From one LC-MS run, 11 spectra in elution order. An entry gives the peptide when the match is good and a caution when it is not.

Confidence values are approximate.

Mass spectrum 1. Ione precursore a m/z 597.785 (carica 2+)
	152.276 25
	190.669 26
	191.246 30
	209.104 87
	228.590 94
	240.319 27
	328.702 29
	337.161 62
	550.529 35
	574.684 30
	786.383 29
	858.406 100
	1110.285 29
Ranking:
1. AHQPQASDANR | 0.60
2. another sequence or form | 0.40
Explained peaks:
	152.276 25 [?]
	190.669 26 [?]
	191.246 30 [?]
	209.104 87 [b2]
	228.590 94 [?]
	240.319 27 [?]
	328.702 29 [?]
	337.161 62 [b3]
	550.529 35 [?]
	574.684 30 [?]
	786.383 29 [?]
	858.406 100 [y8]
	1110.285 29 [?]

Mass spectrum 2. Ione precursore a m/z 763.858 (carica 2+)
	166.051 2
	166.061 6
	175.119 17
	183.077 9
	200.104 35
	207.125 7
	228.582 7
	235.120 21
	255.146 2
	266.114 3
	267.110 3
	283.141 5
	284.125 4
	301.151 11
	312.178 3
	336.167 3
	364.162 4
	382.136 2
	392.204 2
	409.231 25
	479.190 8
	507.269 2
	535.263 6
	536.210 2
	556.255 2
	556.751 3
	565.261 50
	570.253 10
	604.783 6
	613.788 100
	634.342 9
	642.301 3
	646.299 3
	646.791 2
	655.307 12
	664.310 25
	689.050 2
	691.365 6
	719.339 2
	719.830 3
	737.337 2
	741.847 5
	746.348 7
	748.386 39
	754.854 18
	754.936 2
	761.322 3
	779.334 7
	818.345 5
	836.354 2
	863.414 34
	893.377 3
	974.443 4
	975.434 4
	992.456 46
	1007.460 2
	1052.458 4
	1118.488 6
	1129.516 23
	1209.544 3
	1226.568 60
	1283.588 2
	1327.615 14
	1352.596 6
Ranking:
1. AQTPHEDGGPQPHR | 0.99
Explained peaks:
	166.051 2 [?]
	166.061 6 [?]
	175.119 17 [y1]
	183.077 9 [b2-NH3]
	200.104 35 [b2]
	207.125 7 [PH-CO internal]
	228.582 7 [?]
	235.120 21 [PH internal]
	255.146 2 [?]
	266.114 3 [?]
	267.110 3 [HE internal]
	283.141 5 [b3-H2O]
	284.125 4 [b3-NH3]
	301.151 11 [b3]
	312.178 3 [y2]
	336.167 3 [TPH internal]
	364.162 4 [PHE internal]
	382.136 2 [HED internal]
	392.204 2 [y3-NH3]
	409.231 25 [y3]
	479.190 8 [PHED internal]
	507.269 2 [a5]
	535.263 6 [b5]
	536.210 2 [PHEDG internal]
	556.255 2 [y10-H2O²⁺]
	556.751 3 [y10-NH3²⁺]
	565.261 50 [y10²⁺]
	570.253 10 [?]
	604.783 6 [y11-H2O²⁺]
	613.788 100 [y11²⁺]
	634.342 9 [y5]
	642.301 3 [?]
	646.299 3 [b6-H2O]
	646.791 2 [?]
	655.307 12 [y12-H2O²⁺]
	664.310 25 [b6]
	689.050 2 [?]
	691.365 6 [y6]
	719.339 2 [y13-H2O²⁺]
	719.830 3 [y13-NH3²⁺]
	737.337 2 [?]
	741.847 5 [?]
	746.348 7 [?]
	748.386 39 [y7]
	754.854 18 [prec-H2O²⁺]
	754.936 2 [?]
	761.322 3 [b7-H2O]
	779.334 7 [b7]
	818.345 5 [b8-H2O]
	836.354 2 [b8]
	863.414 34 [y8]
	893.377 3 [b9]
	974.443 4 [y9-H2O]
	975.434 4 [y9-NH3]
	992.456 46 [y9]
	1007.460 2 [?]
	1052.458 4 [?]
	1118.488 6 [b11]
	1129.516 23 [y10]
	1209.544 3 [y11-NH3]
	1226.568 60 [y11]
	1283.588 2 [?]
	1327.615 14 [y12]
	1352.596 6 [b13]

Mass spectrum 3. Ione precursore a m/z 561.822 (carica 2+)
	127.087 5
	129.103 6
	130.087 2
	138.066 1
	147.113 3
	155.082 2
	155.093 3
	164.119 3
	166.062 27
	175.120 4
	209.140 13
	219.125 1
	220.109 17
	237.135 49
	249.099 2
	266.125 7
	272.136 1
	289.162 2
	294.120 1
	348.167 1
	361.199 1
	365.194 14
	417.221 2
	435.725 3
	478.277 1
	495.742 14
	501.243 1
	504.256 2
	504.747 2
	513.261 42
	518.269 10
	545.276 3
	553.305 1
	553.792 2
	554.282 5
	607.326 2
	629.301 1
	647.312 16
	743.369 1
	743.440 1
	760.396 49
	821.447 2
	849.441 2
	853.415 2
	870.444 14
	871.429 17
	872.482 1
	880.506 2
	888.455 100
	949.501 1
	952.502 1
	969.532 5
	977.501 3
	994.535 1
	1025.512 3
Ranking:
1. KNHQVQQLK | 0.90
Explained peaks:
	127.087 5 [?]
	129.103 6 [y1-H2O]
	130.087 2 [y1-NH3]
	138.066 1 [?]
	147.113 3 [y1]
	155.082 2 [?]
	155.093 3 [?]
	164.119 3 [?]
	166.062 27 [?]
	175.120 4 [?]
	209.140 13 [?]
	219.125 1 [?]
	220.109 17 [?]
	237.135 49 [?]
	249.099 2 [?]
	266.125 7 [?]
	272.136 1 [?]
	289.162 2 [?]
	294.120 1 [?]
	348.167 1 [?]
	361.199 1 [?]
	365.194 14 [?]
	417.221 2 [?]
	435.725 3 [?]
	478.277 1 [?]
	495.742 14 [?]
	501.243 1 [?]
	504.256 2 [?]
	504.747 2 [?]
	513.261 42 [?]
	518.269 10 [?]
	545.276 3 [?]
	553.305 1 [prec-NH3²⁺]
	553.792 2 [?]
	554.282 5 [?]
	607.326 2 [b5]
	629.301 1 [?]
	647.312 16 [?]
	743.369 1 [?]
	743.440 1 [y6]
	760.396 49 [?]
	821.447 2 [?]
	849.441 2 [?]
	853.415 2 [?]
	870.444 14 [?]
	871.429 17 [?]
	872.482 1 [?]
	880.506 2 [y7]
	888.455 100 [?]
	949.501 1 [?]
	952.502 1 [?]
	969.532 5 [?]
	977.501 3 [y8-NH3]
	994.535 1 [y8]
	1025.512 3 [?]

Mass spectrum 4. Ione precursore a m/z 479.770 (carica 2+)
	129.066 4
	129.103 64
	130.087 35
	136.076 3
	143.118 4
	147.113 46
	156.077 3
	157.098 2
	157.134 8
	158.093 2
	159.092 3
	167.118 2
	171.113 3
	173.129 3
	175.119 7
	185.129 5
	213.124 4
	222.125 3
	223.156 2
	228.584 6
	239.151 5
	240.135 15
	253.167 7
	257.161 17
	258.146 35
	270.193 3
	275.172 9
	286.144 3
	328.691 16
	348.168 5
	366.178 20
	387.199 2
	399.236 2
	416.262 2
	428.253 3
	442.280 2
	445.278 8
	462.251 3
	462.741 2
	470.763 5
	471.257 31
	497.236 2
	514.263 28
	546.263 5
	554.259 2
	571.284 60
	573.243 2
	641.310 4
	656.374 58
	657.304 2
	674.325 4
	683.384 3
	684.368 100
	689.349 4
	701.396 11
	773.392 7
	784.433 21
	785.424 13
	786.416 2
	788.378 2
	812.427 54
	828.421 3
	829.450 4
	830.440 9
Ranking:
1. LREDGIQK | 0.99
Explained peaks:
	129.066 4 [?]
	129.103 64 [y1-H2O]
	130.087 35 [y1-NH3]
	136.076 3 [?]
	143.118 4 [GI-CO internal]
	147.113 46 [y1]
	156.077 3 [?]
	157.098 2 [?]
	157.134 8 [?]
	158.093 2 [?]
	159.092 3 [?]
	167.118 2 [?]
	171.113 3 [GI internal]
	173.129 3 [?]
	175.119 7 [?]
	185.129 5 [?]
	213.124 4 [?]
	222.125 3 [?]
	223.156 2 [?]
	228.584 6 [?]
	239.151 5 [?]
	240.135 15 [?]
	253.167 7 [b2-NH3]
	257.161 17 [y2-H2O]
	258.146 35 [y2-NH3]
	270.193 3 [b2]
	275.172 9 [y2]
	286.144 3 [b5²⁺]
	328.691 16 [?]
	348.168 5 [?]
	366.178 20 [?]
	387.199 2 [?]
	399.236 2 [b3]
	416.262 2 [?]
	428.253 3 [y4-NH3]
	442.280 2 [?]
	445.278 8 [y4]
	462.251 3 [?]
	462.741 2 [?]
	470.763 5 [prec-H2O²⁺]
	471.257 31 [prec-NH3²⁺]
	497.236 2 [b4-NH3]
	514.263 28 [b4]
	546.263 5 [?]
	554.259 2 [b5-NH3]
	571.284 60 [b5]
	573.243 2 [?]
	641.310 4 [?]
	656.374 58 [a6]
	657.304 2 [?]
	674.325 4 [?]
	683.384 3 [?]
	684.368 100 [b6]
	689.349 4 [y6]
	701.396 11 [?]
	773.392 7 [?]
	784.433 21 [a7]
	785.424 13 [?]
	786.416 2 [?]
	788.378 2 [?]
	812.427 54 [b7]
	828.421 3 [y7-NH3]
	829.450 4 [?]
	830.440 9 [?]

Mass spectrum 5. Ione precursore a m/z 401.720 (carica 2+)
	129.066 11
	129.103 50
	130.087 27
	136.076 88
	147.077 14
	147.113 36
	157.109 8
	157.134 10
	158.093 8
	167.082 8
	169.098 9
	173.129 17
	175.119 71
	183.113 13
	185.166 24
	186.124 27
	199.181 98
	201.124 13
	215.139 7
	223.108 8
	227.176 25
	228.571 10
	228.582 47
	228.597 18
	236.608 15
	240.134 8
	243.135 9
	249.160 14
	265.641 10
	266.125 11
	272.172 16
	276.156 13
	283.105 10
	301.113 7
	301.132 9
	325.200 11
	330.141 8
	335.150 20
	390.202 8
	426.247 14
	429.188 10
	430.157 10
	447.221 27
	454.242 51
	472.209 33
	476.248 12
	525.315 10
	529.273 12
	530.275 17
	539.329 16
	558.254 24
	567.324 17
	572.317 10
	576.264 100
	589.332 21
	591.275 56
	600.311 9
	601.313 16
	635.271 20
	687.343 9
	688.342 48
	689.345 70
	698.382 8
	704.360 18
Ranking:
1. LLEGNEK | 0.99
Explained peaks:
	129.066 11 [?]
	129.103 50 [y1-H2O]
	130.087 27 [y1-NH3]
	136.076 88 [?]
	147.077 14 [?]
	147.113 36 [y1]
	157.109 8 [?]
	157.134 10 [?]
	158.093 8 [?]
	167.082 8 [?]
	169.098 9 [?]
	173.129 17 [?]
	175.119 71 [?]
	183.113 13 [?]
	185.166 24 [?]
	186.124 27 [?]
	199.181 98 [a2]
	201.124 13 [?]
	215.139 7 [?]
	223.108 8 [?]
	227.176 25 [b2]
	228.571 10 [?]
	228.582 47 [?]
	228.597 18 [?]
	236.608 15 [?]
	240.134 8 [?]
	243.135 9 [?]
	249.160 14 [?]
	265.641 10 [?]
	266.125 11 [?]
	272.172 16 [?]
	276.156 13 [y2]
	283.105 10 [EGN-H2O internal]
	301.113 7 [EGN internal]
	301.132 9 [?]
	325.200 11 [?]
	330.141 8 [?]
	335.150 20 [?]
	390.202 8 [y3]
	426.247 14 [?]
	429.188 10 [?]
	430.157 10 [EGNE internal]
	447.221 27 [y4]
	454.242 51 [?]
	472.209 33 [?]
	476.248 12 [?]
	525.315 10 [?]
	529.273 12 [?]
	530.275 17 [?]
	539.329 16 [?]
	558.254 24 [y5-H2O]
	567.324 17 [?]
	572.317 10 [?]
	576.264 100 [y5]
	589.332 21 [?]
	591.275 56 [?]
	600.311 9 [?]
	601.313 16 [?]
	635.271 20 [?]
	687.343 9 [?]
	688.342 48 [?]
	689.345 70 [y6]
	698.382 8 [?]
	704.360 18 [?]

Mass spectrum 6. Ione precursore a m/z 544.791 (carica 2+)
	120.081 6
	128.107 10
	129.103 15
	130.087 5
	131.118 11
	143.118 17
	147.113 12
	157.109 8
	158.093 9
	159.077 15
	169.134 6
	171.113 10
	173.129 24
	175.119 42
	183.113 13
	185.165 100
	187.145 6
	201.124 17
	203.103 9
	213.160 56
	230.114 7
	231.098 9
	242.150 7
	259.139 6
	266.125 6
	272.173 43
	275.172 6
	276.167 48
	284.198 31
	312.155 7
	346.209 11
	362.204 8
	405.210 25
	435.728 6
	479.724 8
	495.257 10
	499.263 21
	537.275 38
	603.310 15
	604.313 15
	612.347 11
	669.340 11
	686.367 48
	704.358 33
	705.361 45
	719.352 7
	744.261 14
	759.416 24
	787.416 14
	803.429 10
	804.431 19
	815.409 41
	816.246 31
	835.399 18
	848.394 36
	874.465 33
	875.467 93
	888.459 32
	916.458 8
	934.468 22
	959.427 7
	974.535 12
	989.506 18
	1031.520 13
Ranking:
1. VTEFLHQSK | 0.99
Explained peaks:
	120.081 6 [F immonium]
	128.107 10 [?]
	129.103 15 [y1-H2O]
	130.087 5 [y1-NH3]
	131.118 11 [?]
	143.118 17 [?]
	147.113 12 [y1]
	157.109 8 [?]
	158.093 9 [?]
	159.077 15 [?]
	169.134 6 [?]
	171.113 10 [?]
	173.129 24 [a2]
	175.119 42 [?]
	183.113 13 [b2-H2O]
	185.165 100 [?]
	187.145 6 [?]
	201.124 17 [b2]
	203.103 9 [?]
	213.160 56 [?]
	230.114 7 [?]
	231.098 9 [?]
	242.150 7 [?]
	259.139 6 [?]
	266.125 6 [?]
	272.173 43 [?]
	275.172 6 [?]
	276.167 48 [?]
	284.198 31 [?]
	312.155 7 [b3-H2O]
	346.209 11 [?]
	362.204 8 [y3]
	405.210 25 [?]
	435.728 6 [y7-H2O²⁺]
	479.724 8 [?]
	495.257 10 [y8²⁺]
	499.263 21 [y4]
	537.275 38 [?]
	603.310 15 [?]
	604.313 15 [?]
	612.347 11 [y5]
	669.340 11 [?]
	686.367 48 [?]
	704.358 33 [?]
	705.361 45 [?]
	719.352 7 [?]
	744.261 14 [?]
	759.416 24 [y6]
	787.416 14 [?]
	803.429 10 [?]
	804.431 19 [?]
	815.409 41 [?]
	816.246 31 [?]
	835.399 18 [?]
	848.394 36 [?]
	874.465 33 [?]
	875.467 93 [?]
	888.459 32 [y7]
	916.458 8 [?]
	934.468 22 [?]
	959.427 7 [?]
	974.535 12 [?]
	989.506 18 [y8]
	1031.520 13 [?]
Likely co-fragmented peptide: RVAMIDETR, 2+, precursor 545.79. Ions: y1 175.119, y2 276.167, y3 405.210, b6 686.367, b7 815.409, y7 835.399, b8 916.458, y8 934.468

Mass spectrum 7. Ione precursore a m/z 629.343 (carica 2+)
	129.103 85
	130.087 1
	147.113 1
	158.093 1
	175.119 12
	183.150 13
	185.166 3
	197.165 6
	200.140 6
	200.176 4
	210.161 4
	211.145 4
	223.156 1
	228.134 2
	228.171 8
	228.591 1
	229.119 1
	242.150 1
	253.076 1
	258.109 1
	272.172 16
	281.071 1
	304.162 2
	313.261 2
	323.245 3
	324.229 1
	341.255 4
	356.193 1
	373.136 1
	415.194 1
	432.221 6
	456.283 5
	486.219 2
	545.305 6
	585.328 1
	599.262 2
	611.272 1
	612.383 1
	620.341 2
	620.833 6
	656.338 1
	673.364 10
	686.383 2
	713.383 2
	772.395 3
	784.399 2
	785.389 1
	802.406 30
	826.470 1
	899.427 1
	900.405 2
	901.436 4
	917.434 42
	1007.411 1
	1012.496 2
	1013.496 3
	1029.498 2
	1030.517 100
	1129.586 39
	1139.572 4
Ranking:
1. KVLDEQIQER | 0.99
Explained peaks:
	129.103 85 [?]
	130.087 1 [?]
	147.113 1 [?]
	158.093 1 [y1-NH3]
	175.119 12 [y1]
	183.150 13 [?]
	185.166 3 [?]
	197.165 6 [?]
	200.140 6 [?]
	200.176 4 [a2]
	210.161 4 [b2-H2O]
	211.145 4 [b2-NH3]
	223.156 1 [?]
	228.134 2 [?]
	228.171 8 [b2]
	228.591 1 [?]
	229.119 1 [LD internal]
	242.150 1 [QI internal]
	253.076 1 [?]
	258.109 1 [EQ internal]
	272.172 16 [?]
	281.071 1 [?]
	304.162 2 [y2]
	313.261 2 [a3]
	323.245 3 [b3-H2O]
	324.229 1 [b3-NH3]
	341.255 4 [b3]
	356.193 1 [?]
	373.136 1 [DEQ internal]
	415.194 1 [y3-NH3]
	432.221 6 [y3]
	456.283 5 [b4]
	486.219 2 [LDEQ internal]
	545.305 6 [y4]
	585.328 1 [b5]
	599.262 2 [?]
	611.272 1 [?]
	612.383 1 [?]
	620.341 2 [prec-H2O²⁺]
	620.833 6 [prec-NH3²⁺]
	656.338 1 [y5-NH3]
	673.364 10 [y5]
	686.383 2 [?]
	713.383 2 [b6]
	772.395 3 [?]
	784.399 2 [y6-H2O]
	785.389 1 [?]
	802.406 30 [y6]
	826.470 1 [b7]
	899.427 1 [y7-H2O]
	900.405 2 [y7-NH3]
	901.436 4 [?]
	917.434 42 [y7]
	1007.411 1 [?]
	1012.496 2 [?]
	1013.496 3 [y8-NH3]
	1029.498 2 [?]
	1030.517 100 [y8]
	1129.586 39 [y9]
	1139.572 4 [?]
Likely co-fragmented peptide: NLQEGQVTDPR, 2+, precursor 628.81. Ions: b2 228.134, y2 272.172, b3 356.193, y7 772.395, y8 901.436, y9 1029.498

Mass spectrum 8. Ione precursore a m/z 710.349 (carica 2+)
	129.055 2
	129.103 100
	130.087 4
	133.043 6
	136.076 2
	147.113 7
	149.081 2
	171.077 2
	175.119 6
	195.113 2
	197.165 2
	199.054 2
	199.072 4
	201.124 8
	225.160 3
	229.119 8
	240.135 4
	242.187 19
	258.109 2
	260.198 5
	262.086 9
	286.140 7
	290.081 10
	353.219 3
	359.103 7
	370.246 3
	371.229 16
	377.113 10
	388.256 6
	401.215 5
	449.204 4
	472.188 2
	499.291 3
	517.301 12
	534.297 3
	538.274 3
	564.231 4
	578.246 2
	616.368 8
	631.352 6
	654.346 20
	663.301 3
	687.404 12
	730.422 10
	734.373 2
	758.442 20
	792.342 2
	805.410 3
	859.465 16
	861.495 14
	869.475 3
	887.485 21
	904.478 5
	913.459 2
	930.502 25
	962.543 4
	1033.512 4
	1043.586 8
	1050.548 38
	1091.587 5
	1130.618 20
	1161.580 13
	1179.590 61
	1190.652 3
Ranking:
1. C(cam)ESLAEVNTQLR | 0.99
Explained peaks:
	129.055 2 [?]
	129.103 100 [?]
	130.087 4 [?]
	133.043 6 [a1]
	136.076 2 [?]
	147.113 7 [?]
	149.081 2 [?]
	171.077 2 [?]
	175.119 6 [y1]
	195.113 2 [?]
	197.165 2 [?]
	199.054 2 [?]
	199.072 4 [?]
	201.124 8 [?]
	225.160 3 [?]
	229.119 8 [?]
	240.135 4 [?]
	242.187 19 [?]
	258.109 2 [?]
	260.198 5 [?]
	262.086 9 [a2]
	286.140 7 [?]
	290.081 10 [b2]
	353.219 3 [?]
	359.103 7 [b3-H2O]
	370.246 3 [?]
	371.229 16 [?]
	377.113 10 [b3]
	388.256 6 [?]
	401.215 5 [?]
	449.204 4 [?]
	472.188 2 [b4-H2O]
	499.291 3 [?]
	517.301 12 [?]
	534.297 3 [?]
	538.274 3 [?]
	564.231 4 [?]
	578.246 2 [?]
	616.368 8 [?]
	631.352 6 [y5]
	654.346 20 [?]
	663.301 3 [?]
	687.404 12 [?]
	730.422 10 [y6]
	734.373 2 [?]
	758.442 20 [?]
	792.342 2 [?]
	805.410 3 [?]
	859.465 16 [y7]
	861.495 14 [?]
	869.475 3 [?]
	887.485 21 [?]
	904.478 5 [?]
	913.459 2 [?]
	930.502 25 [y8]
	962.543 4 [?]
	1033.512 4 [?]
	1043.586 8 [y9]
	1050.548 38 [?]
	1091.587 5 [?]
	1130.618 20 [y10]
	1161.580 13 [?]
	1179.590 61 [?]
	1190.652 3 [?]

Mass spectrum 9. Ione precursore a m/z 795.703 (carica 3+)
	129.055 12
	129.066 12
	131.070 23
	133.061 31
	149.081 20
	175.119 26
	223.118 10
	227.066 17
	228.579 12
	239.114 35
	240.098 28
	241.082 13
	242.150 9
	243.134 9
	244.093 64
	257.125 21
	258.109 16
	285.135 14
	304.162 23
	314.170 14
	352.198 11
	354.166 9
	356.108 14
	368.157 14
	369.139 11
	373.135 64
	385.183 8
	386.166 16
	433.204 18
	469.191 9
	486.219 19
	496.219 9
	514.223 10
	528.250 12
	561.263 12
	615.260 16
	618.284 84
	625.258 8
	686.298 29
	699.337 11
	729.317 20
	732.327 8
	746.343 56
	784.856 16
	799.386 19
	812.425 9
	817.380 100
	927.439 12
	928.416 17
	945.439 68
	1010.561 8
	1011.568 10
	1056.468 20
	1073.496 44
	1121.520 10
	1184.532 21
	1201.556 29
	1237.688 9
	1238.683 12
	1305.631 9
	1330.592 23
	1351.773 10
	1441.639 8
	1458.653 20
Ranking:
1. DQELEALQQEQQQAQGQEER | 0.99
Explained peaks:
	129.055 12 [?]
	129.066 12 [?]
	131.070 23 [?]
	133.061 31 [?]
	149.081 20 [?]
	175.119 26 [y1]
	223.118 10 [?]
	227.066 17 [b2-NH3]
	228.579 12 [?]
	239.114 35 [?]
	240.098 28 [QE-H2O internal]
	241.082 13 [?]
	242.150 9 [LQ internal]
	243.134 9 [EL internal]
	244.093 64 [b2]
	257.125 21 [QQ internal]
	258.109 16 [QE internal]
	285.135 14 [?]
	304.162 23 [y2]
	314.170 14 [LEA internal]
	352.198 11 [?]
	354.166 9 [?]
	356.108 14 [b3-NH3]
	368.157 14 [QQE-H2O internal]
	369.139 11 [?]
	373.135 64 [b3]
	385.183 8 [QQQ internal]
	386.166 16 [QQE internal]
	433.204 18 [y3]
	469.191 9 [b4-NH3]
	486.219 19 [b4]
	496.219 9 [?]
	514.223 10 [QQEQ internal]
	528.250 12 [y9-H2O²⁺]
	561.263 12 [y4]
	615.260 16 [b5]
	618.284 84 [y5]
	625.258 8 [?]
	686.298 29 [b6]
	699.337 11 [?]
	729.317 20 [y6-NH3]
	732.327 8 [?]
	746.343 56 [y6]
	784.856 16 [y13-H2O²⁺]
	799.386 19 [b7]
	812.425 9 [?]
	817.380 100 [y7]
	927.439 12 [b8]
	928.416 17 [y8-NH3]
	945.439 68 [y8]
	1010.561 8 [?]
	1011.568 10 [?]
	1056.468 20 [y9-NH3]
	1073.496 44 [y9]
	1121.520 10 [?]
	1184.532 21 [?]
	1201.556 29 [y10]
	1237.688 9 [?]
	1238.683 12 [?]
	1305.631 9 [?]
	1330.592 23 [y11]
	1351.773 10 [?]
	1441.639 8 [y12-NH3]
	1458.653 20 [y12]

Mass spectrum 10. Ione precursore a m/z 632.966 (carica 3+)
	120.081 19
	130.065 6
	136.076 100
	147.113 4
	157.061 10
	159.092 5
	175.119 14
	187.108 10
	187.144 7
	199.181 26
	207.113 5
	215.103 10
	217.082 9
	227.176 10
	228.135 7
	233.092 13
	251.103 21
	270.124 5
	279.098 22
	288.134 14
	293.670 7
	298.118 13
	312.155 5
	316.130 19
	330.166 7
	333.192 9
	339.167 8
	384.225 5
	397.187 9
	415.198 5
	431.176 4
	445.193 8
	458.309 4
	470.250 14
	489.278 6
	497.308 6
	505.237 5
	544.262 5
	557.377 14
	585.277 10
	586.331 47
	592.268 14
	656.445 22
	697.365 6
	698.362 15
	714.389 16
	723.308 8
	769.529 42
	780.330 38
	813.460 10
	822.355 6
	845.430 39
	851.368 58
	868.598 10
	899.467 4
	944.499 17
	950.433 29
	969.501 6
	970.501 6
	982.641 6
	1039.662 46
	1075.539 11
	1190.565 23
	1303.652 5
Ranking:
1. YDVDTLDMVFLDHWK | 0.99
Explained peaks:
	120.081 19 [F immonium]
	130.065 6 [?]
	136.076 100 [Y immonium]
	147.113 4 [y1]
	157.061 10 [?]
	159.092 5 [W immonium]
	175.119 14 [?]
	187.108 10 [?]
	187.144 7 [?]
	199.181 26 [?]
	207.113 5 [?]
	215.103 10 [?]
	217.082 9 [?]
	227.176 10 [?]
	228.135 7 [?]
	233.092 13 [?]
	251.103 21 [a2]
	270.124 5 [?]
	279.098 22 [b2]
	288.134 14 [?]
	293.670 7 [?]
	298.118 13 [?]
	312.155 5 [DTL-H2O internal]
	316.130 19 [?]
	330.166 7 [DTL internal]
	333.192 9 [y2]
	339.167 8 [?]
	384.225 5 [?]
	397.187 9 [?]
	415.198 5 [?]
	431.176 4 [DVDT internal]
	445.193 8 [DTLD internal]
	458.309 4 [?]
	470.250 14 [y3]
	489.278 6 [?]
	497.308 6 [?]
	505.237 5 [?]
	544.262 5 [?]
	557.377 14 [?]
	585.277 10 [y4]
	586.331 47 [?]
	592.268 14 [?]
	656.445 22 [?]
	697.365 6 [?]
	698.362 15 [y5]
	714.389 16 [?]
	723.308 8 [?]
	769.529 42 [?]
	780.330 38 [?]
	813.460 10 [?]
	822.355 6 [b7]
	845.430 39 [y6]
	851.368 58 [?]
	868.598 10 [?]
	899.467 4 [?]
	944.499 17 [y7]
	950.433 29 [?]
	969.501 6 [?]
	970.501 6 [?]
	982.641 6 [?]
	1039.662 46 [?]
	1075.539 11 [y8]
	1190.565 23 [y9]
	1303.652 5 [y10]
Likely co-fragmented peptide: LLGNVLVVVLAR, 2+, precursor 633.42. Ions: y1 175.119, b2 227.176, y4 458.309, b5 497.308, y5 557.377, y6 656.445, y7 769.529, y8 868.598, y9 982.641, y10 1039.662

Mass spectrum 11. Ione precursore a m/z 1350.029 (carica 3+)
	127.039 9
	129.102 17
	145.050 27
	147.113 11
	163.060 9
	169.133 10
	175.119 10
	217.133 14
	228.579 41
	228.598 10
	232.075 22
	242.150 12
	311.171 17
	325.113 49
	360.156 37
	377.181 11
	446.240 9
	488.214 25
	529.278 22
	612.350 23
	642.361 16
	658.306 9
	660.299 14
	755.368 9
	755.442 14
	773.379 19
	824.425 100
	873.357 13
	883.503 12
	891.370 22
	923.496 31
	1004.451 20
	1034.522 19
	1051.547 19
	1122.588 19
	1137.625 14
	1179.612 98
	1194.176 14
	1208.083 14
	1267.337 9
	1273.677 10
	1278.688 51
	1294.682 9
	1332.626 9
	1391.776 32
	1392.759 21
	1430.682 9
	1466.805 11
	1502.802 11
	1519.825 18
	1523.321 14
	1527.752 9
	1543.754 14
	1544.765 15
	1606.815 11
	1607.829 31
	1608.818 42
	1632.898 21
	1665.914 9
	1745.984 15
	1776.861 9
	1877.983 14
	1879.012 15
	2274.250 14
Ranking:
1. AC(cam)PFDQTAINTDIDVLPVNFALLQLVGAQVPDHQSIK | 0.90
Explained peaks:
	127.039 9 [?]
	129.102 17 [y1-H2O]
	145.050 27 [?]
	147.113 11 [y1]
	163.060 9 [?]
	169.133 10 [?]
	175.119 10 [?]
	217.133 14 [?]
	228.579 41 [?]
	228.598 10 [?]
	232.075 22 [b2]
	242.150 12 [LQ internal]
	311.171 17 [PVN internal]
	325.113 49 [?]
	360.156 37 [PFD internal]
	377.181 11 [?]
	446.240 9 [NFAL internal]
	488.214 25 [PFDQ internal]
	529.278 22 [PVNFA internal]
	612.350 23 [y5]
	642.361 16 [PVNFAL internal]
	658.306 9 [?]
	660.299 14 [PFDQTA internal]
	755.368 9 [?]
	755.442 14 [?]
	773.379 19 [?]
	824.425 100 [y7]
	873.357 13 [b8-H2O]
	883.503 12 [?]
	891.370 22 [b8]
	923.496 31 [y8]
	1004.451 20 [b9]
	1034.522 19 [y9-NH3]
	1051.547 19 [y9]
	1122.588 19 [y10]
	1137.625 14 [y21²⁺]
	1179.612 98 [y11]
	1194.176 14 [y22²⁺]
	1208.083 14 [?]
	1267.337 9 [?]
	1273.677 10 [?]
	1278.688 51 [y12]
	1294.682 9 [?]
	1332.626 9 [?]
	1391.776 32 [y13]
	1392.759 21 [?]
	1430.682 9 [?]
	1466.805 11 [?]
	1502.802 11 [y14-NH3]
	1519.825 18 [y14]
	1523.321 14 [?]
	1527.752 9 [?]
	1543.754 14 [?]
	1544.765 15 [?]
	1606.815 11 [?]
	1607.829 31 [?]
	1608.818 42 [?]
	1632.898 21 [y15]
	1665.914 9 [?]
	1745.984 15 [y16]
	1776.861 9 [?]
	1877.983 14 [?]
	1879.012 15 [?]
	2274.250 14 [y21]

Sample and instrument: Species: Homo sapiens. The study characterises the protein content of stress granules in a neural human cell model carrying wild-type FUS or the ALS-linked FUS P525L mutant. Stress granules induced by arsenite were immunoprecipitated through GFP-tagged G3BP1, with beads-only controls, in triplicate. Recorded for this sample: material: stress granule immunoprecipitate; genotype: FUS P525L; treatment: anti-GFP pull-down (GFP-G3BP1); stress: sodium arsenite 0.5 mM. Digest: trypsin. Instrument: Orbitrap Exploris 480 (fragmentation by HCD).